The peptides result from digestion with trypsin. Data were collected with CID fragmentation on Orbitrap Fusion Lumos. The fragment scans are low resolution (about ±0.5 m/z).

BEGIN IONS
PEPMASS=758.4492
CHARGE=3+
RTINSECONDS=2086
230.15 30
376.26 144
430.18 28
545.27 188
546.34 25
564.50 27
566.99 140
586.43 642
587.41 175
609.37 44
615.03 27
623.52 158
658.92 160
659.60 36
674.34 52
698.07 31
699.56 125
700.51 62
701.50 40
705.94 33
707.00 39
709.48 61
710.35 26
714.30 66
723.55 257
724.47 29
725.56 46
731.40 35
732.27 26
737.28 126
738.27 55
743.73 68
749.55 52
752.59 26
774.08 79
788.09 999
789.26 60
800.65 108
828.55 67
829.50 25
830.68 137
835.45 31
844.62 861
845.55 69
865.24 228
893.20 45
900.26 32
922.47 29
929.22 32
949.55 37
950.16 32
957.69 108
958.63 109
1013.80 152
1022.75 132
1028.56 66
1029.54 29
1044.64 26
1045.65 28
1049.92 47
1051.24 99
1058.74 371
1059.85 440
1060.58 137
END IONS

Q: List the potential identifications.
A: (+229.16)-EADETK(+229.16)LAEEIPLK(+229.16)
Posterior probability: 0.99

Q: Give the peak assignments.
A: 376.26 is y(1), 430.18 is b(2), 545.27 is b(3), 546.34 is b(3) M+1, 566.99 is b(6)^2, 586.43 is y(3), 587.41 is y(3) M+1, 623.52 is b(7)^2, 658.92 is b(8)^2, 674.34 is b(4), 699.56 is y(4), 700.51 is y(4) M+1, 723.55 is b(9)^2, 788.09 is b(10)^2, 800.65 is y(10)^2, 828.55 is y(5), 829.50 is y(5) M+1, 844.62 is b(11)^2, 865.24 is y(11)^2, 893.20 is b(12)^2, 922.47 is y(12)^2, 957.69 is y(6), 1028.56 is y(7), 1029.54 is y(7) M+1